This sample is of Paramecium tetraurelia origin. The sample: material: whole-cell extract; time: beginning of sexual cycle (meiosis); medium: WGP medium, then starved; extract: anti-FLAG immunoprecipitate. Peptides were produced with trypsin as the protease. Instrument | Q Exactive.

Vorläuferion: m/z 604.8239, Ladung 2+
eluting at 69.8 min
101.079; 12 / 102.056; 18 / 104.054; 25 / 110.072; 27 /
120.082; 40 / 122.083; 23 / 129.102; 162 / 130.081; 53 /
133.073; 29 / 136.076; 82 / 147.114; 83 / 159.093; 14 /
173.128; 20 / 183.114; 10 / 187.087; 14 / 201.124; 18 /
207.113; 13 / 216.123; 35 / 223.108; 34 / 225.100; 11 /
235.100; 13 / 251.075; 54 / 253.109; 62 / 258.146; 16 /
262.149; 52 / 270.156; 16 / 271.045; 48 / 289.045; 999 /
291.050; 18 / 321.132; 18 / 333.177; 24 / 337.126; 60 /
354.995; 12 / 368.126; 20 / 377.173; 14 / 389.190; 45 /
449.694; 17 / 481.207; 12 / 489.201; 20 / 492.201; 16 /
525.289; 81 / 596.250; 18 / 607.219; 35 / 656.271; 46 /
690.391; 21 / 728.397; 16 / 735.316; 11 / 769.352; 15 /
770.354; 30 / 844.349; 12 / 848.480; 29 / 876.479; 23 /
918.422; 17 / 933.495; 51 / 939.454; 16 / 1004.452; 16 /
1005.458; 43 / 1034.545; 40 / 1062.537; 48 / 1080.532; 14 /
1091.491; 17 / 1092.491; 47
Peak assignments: 102.056 immonium E; 129.102 y1-H2O+; 136.076 immonium Y; 147.114 y1+; 159.093 immonium W; 258.146 y2-H2O+; 333.177 y3+; 690.391 b6+; 848.480 a7+; 876.479 b7+; 933.495 b8+; 939.454 y8+; 1034.545 a9+; 1062.537 b9+
Peptide call: LRLYSGWGEK (0.90)
PTMs: none; Calculated mass: 1207.6350 Da; Matched intensity: 22%; Backbone bonds with an ion: 5 of 9; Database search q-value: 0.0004; Stretches of unproven order: L1-R2, L3-G6